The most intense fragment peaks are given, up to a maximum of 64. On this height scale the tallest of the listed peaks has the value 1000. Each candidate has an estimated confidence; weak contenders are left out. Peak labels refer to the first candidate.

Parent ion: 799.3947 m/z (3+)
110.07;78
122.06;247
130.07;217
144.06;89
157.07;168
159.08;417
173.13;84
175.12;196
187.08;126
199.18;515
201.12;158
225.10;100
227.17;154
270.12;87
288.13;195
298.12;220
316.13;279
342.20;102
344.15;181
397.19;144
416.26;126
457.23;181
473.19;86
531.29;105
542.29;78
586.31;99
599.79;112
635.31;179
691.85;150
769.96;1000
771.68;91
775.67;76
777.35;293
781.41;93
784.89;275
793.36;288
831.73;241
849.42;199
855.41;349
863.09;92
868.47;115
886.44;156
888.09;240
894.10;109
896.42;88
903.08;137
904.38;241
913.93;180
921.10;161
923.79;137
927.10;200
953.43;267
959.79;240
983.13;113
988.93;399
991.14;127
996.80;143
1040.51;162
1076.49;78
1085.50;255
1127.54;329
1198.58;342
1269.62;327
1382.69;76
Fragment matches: 175.12 y1 +R, 416.26 y3 +LQ, 531.29 y4 +D, 868.47 y7 +SHI, 1040.51 y9 +GD, 599.79 y11++ +AS, 635.31 y12++ +A, 1382.69 y13 +I, 691.85 y13++, 784.89 y15++ +GE, 913.93 y17++ +EE, 1085.50 y20++ +DDL, 227.17 b2 +LL, 457.23 b4 +DD, 1127.54 b10, 1198.58 b11 +A, 1269.62 b12 +A, 1076.49 y20-H2O++, 199.18 a2, 344.15 internal LDD, 473.19 internal DDLE, 110.07 H immonium
Likeliest peptide: LLDDLEEGEIAASGDSHIDLQR (confident)
Molecular formula: C100H162N28O40 | Calculated mass: 2395.1503 Da | Mass error: +5.0 ppm | Bonds covered: 13 of 21

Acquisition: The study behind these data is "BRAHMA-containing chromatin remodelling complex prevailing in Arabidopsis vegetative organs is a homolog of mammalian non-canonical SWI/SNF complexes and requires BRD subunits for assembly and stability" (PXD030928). The sample originates from Arabidopsis thaliana. The sample: strain: Col-0; extract: GFP-Trap immunoprecipitate, on-bead tryptic digest. Cleaved with trypsin. Instrument used: Orbitrap Exploris 480.